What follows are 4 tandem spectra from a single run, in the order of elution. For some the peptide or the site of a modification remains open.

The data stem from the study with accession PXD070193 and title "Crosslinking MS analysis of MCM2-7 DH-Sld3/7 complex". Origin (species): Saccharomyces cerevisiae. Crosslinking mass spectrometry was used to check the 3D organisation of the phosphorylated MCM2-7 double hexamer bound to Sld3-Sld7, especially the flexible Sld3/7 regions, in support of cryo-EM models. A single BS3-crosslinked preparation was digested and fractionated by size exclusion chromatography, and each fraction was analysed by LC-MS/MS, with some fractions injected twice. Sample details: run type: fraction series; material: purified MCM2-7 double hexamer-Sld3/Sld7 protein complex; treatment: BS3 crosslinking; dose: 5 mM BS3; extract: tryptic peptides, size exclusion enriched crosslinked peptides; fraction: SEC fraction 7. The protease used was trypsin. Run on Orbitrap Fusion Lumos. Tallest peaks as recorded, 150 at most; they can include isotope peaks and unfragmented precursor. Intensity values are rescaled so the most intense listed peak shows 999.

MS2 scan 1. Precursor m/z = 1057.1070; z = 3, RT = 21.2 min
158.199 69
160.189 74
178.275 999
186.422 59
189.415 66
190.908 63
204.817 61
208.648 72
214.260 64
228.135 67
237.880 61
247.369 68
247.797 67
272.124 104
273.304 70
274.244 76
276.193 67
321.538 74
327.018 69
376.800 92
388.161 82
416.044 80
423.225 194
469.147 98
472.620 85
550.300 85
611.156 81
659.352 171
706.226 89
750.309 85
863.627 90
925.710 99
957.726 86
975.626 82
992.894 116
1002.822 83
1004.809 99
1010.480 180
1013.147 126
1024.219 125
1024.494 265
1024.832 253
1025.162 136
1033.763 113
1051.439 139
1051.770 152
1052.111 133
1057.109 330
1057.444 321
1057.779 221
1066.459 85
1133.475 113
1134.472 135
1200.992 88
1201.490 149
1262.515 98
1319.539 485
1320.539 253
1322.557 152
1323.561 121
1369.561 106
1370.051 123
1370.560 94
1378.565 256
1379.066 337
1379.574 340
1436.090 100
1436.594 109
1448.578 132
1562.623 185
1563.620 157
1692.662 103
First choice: ADINPEEHSNSGAGVENEGEDDEDHVFEK, probability 0.90
Labelled peaks: internal-AGV 228.14, y3 423.23, y5 659.35, prec-NH3^3+ 1051.44, prec-NH3^3+ isotope 1051.77, prec-NH3^3+ 2nd isotope 1052.11, prec^3+ 1057.11, prec^3+ isotope 1057.44, prec^3+ 2nd isotope 1057.78, y9 1133.48, y9 isotope 1134.47, y22^2+ 1200.99, y22^2+ isotope 1201.49, y10 1262.52, y11 1319.54, y11 isotope 1320.54, b13 1322.56, b13 isotope 1323.56, y25-H2O^2+ 1369.56, y25-H2O^2+ isotope 1370.05, y25-H2O^2+ 2nd isotope 1370.56, y25^2+ 1378.57, y25^2+ isotope 1379.07, y25^2+ 2nd isotope 1379.57, y12 1448.58, y13 1562.62, y13 isotope 1563.62

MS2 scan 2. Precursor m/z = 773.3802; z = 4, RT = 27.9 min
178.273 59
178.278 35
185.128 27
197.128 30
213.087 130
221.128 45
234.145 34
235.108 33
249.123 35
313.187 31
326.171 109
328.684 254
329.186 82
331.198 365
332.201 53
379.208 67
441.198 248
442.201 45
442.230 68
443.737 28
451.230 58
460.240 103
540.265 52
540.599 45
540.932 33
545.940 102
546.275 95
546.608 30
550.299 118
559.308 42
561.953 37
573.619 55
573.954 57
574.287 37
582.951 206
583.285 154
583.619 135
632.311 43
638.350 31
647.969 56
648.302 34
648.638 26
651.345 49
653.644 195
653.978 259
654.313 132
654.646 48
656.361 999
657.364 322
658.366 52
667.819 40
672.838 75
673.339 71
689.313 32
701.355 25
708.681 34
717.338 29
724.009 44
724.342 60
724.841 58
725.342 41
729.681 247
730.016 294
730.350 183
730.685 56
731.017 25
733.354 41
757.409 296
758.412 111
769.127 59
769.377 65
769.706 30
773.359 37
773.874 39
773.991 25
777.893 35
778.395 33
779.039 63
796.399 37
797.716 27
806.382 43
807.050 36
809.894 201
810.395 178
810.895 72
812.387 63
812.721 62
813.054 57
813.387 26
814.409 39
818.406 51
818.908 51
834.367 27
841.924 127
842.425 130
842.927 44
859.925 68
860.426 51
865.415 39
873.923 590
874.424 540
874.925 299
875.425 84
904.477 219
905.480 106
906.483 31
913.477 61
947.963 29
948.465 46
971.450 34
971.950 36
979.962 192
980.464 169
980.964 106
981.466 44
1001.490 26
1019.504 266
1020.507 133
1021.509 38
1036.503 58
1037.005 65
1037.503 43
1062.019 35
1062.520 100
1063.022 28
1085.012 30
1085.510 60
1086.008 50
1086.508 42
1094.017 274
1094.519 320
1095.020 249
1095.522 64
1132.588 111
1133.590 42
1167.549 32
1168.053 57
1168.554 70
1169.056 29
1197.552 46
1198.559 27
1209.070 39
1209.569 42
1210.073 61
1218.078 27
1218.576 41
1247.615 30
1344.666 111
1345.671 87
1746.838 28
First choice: LAEHVTYVHM[Oxidation]HNK[Acetyl]QPDLDFTPVEPSK, probability 0.85; else other, probability 0.15
Labelled peaks: b2 185.13, internal-PV 197.13, internal-PD 213.09, internal-FT-CO 221.13, y2 234.15, internal-FT 249.12, y3-H2O 313.19, internal-PDL 326.17, y6^2+ 328.68, y6^2+ isotope 329.19, y3 331.20, y3 isotope 332.20, y7^2+ 379.21, internal-PDLD 441.20, internal-PDLD isotope 442.20, y4-H2O 442.23, y8-H2O^2+ 443.74, b4 451.23, y4 460.24, b13^3+ 540.27, b13^3+ isotope 540.60, b13^3+ 2nd isotope 540.93, b5 550.30, y5 559.31, b14^3+ 582.95, b14^3+ isotope 583.29, b14^3+ 2nd isotope 583.62, y6-H2O 638.35, b6 651.35, b16^3+ 653.64, b16^3+ isotope 653.98, b16^3+ 2nd isotope 654.31, b16^3+ 3rd isotope 654.65, y6 656.36, y6 isotope 657.36, y6 2nd isotope 658.37, b11^2+ 667.82, y12^2+ 672.84, y12^2+ isotope 673.34, internal-PDLDFT 689.31, b18^3+ 729.68, b18^3+ isotope 730.02, b18^3+ 2nd isotope 730.35, b18^3+ 3rd isotope 730.69, y7 757.41, y7 isotope 758.41, prec-NH3^4+ 769.13, prec-NH3^4+ isotope 769.38, b7-H2O 796.40, b13^2+ 809.89, b13^2+ isotope 810.40, b13^2+ 2nd isotope 810.90, b20^3+ 812.39, b20^3+ isotope 812.72, b20^3+ 2nd isotope 813.05, b20^3+ 3rd isotope 813.39, b7 814.41, b14-NH3^2+ 865.42, b14^2+ 873.92, b14^2+ isotope 874.42, b14^2+ 2nd isotope 874.93, b14^2+ 3rd isotope 875.43, y8 904.48, y8 isotope 905.48, y8 2nd isotope 906.48, b8 913.48, b16-NH3^2+ 971.45, b16-NH3^2+ isotope 971.95, b16^2+ 979.96, b16^2+ isotope 980.46, b16^2+ 2nd isotope 980.96, b16^2+ 3rd isotope 981.47, y9-H2O 1001.49, y9 1019.50, y9 isotope 1020.51, y9 2nd isotope 1021.51, b17^2+ 1036.50, b17^2+ isotope 1037.01, b17^2+ 2nd isotope 1037.50, b18-H2O^2+ 1085.01, b18-NH3^2+ 1085.51, b18-NH3^2+ isotope 1086.01, b18-NH3^2+ 2nd isotope 1086.51, b18^2+ 1094.02, b18^2+ isotope 1094.52, b18^2+ 2nd isotope 1095.02, b18^2+ 3rd isotope 1095.52, y10 1132.59, y10 isotope 1133.59, b19^2+ 1167.55, b19^2+ isotope 1168.05, b19^2+ 2nd isotope 1168.55, b19^2+ 3rd isotope 1169.06, b20-H2O^2+ 1209.07, b20-H2O^2+ isotope 1209.57, b20-H2O^2+ 2nd isotope 1210.07, b20^2+ 1218.08, b20^2+ isotope 1218.58, y11 1247.62, y12 1344.67, y12 isotope 1345.67, b14 1746.84

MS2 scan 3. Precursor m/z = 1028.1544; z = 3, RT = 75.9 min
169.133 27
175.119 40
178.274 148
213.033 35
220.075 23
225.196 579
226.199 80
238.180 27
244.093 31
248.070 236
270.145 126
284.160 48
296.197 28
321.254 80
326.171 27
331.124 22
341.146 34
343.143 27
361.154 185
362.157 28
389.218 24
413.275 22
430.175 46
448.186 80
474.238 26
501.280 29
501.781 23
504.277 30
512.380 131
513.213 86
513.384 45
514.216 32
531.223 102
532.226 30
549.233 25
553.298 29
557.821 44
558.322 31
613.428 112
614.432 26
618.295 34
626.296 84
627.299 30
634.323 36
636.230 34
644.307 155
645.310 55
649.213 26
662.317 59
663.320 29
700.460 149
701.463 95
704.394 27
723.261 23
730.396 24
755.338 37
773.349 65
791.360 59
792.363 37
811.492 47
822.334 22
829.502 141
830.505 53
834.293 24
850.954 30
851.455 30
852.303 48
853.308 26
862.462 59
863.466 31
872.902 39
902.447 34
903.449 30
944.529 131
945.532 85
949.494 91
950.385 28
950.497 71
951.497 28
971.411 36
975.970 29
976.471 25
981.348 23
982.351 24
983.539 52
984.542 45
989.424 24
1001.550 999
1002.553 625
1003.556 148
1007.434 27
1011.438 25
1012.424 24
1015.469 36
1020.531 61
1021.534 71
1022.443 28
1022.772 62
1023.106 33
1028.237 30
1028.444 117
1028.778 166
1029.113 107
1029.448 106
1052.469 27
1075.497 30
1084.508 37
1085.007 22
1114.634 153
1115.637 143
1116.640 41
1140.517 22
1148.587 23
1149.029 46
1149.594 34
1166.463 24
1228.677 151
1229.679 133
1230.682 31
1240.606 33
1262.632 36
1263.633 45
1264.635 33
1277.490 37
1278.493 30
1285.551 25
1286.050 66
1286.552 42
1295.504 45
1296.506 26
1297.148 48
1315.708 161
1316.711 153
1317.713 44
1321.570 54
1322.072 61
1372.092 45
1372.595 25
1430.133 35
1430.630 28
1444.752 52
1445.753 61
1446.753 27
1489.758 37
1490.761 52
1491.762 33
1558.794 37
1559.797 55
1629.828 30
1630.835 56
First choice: LFQASTM[Oxidation]DAASQDPIGGLN[Deamidated]QASGTSLSEIR, probability 0.60; else LFQASTM[Oxidation]DAASQ[Deamidated]DPIGGLNQASGTSLSEIR, probability 0.15; else LFQASTM[Oxidation]DAASQDPIGGLNQASGTSLSEIR with an M+1 precursor, probability 0.05; else other, probability 0.20
Labelled peaks for the first candidate: y1 175.12, b3 389.22, y4 504.28, y6 704.39, y8 862.46, y8 isotope 863.47, y9 949.49, y9 isotope 950.50, y9 2nd isotope 951.50, y10 1020.53, y10 isotope 1021.53, b10 1052.47, y11 1148.59

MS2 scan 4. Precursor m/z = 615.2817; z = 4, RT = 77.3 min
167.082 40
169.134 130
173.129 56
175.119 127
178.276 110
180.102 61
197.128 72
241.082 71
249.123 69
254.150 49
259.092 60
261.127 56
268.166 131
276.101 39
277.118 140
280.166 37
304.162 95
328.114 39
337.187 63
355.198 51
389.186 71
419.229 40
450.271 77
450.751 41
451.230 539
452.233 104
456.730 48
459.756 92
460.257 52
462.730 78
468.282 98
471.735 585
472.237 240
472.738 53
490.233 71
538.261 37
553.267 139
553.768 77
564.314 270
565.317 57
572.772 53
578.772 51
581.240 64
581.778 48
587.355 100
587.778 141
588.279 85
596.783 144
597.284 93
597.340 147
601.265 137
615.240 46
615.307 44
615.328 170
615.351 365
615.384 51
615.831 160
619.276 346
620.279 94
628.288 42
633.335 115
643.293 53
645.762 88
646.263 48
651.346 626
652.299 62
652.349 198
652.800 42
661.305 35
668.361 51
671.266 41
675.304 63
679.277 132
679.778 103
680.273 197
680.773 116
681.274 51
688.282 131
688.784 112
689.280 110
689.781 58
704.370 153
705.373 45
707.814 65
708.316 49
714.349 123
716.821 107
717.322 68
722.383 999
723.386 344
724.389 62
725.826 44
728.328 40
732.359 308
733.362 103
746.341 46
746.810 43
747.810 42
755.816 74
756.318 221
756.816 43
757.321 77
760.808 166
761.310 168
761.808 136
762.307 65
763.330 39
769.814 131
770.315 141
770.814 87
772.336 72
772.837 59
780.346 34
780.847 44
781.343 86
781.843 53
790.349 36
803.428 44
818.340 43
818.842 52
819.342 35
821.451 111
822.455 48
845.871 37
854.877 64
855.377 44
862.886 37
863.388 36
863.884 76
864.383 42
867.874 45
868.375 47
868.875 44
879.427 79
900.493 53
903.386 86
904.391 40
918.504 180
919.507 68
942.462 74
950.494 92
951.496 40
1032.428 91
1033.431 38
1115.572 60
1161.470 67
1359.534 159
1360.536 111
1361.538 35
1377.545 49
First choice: LM[Oxidation]QTEIFEEESYPVASLFER + an aluminium ion in place of three protons (+23.958 Da) (site open), probability 0.90
Labelled peaks: y1 175.12, b2-CH4SO 197.13, internal-FE-CO 249.12, b2 261.13, internal-PVA 268.17, internal-M[Oxidation]Q 276.10, internal-FE 277.12, y2 304.16, internal-PVAS 355.20, b3 389.19, internal-ASLF 419.23, y8-H2O^2+ 450.75, y3 451.23, y3 isotope 452.23, y8^2+ 459.76, y8^2+ isotope 460.26, internal-PVASL 468.28, internal-QTEI 472.24, b4 490.23, y4 564.31, y4 isotope 565.32, b5-H2O 601.27, internal-PVASLF 615.35, b5 619.28, b5 isotope 620.28, y5-H2O 633.34, y5 651.35, y5 isotope 652.35, b6-CH4SO 668.36, y6-H2O 704.37, y6-H2O isotope 705.37, b6-H2O 714.35, y12-H2O^2+ 716.82, y12-H2O^2+ isotope 717.32, y6 722.38, y6 isotope 723.39, y6 2nd isotope 724.39, y12^2+ 725.83, b6 732.36, b6 isotope 733.36, y13-H2O^2+ 781.34, y13-H2O^2+ isotope 781.84, y13^2+ 790.35, y7 821.45, y7 isotope 822.46, y14-H2O^2+ 854.88, y14-H2O^2+ isotope 855.38, y14^2+ 863.88, y14^2+ isotope 864.38, b7 879.43, y8-H2O 900.49, y8 918.50, y8 isotope 919.51, b9 1161.47, b11-H2O 1359.53, b11-H2O isotope 1360.54, b11-H2O 2nd isotope 1361.54, b11 1377.55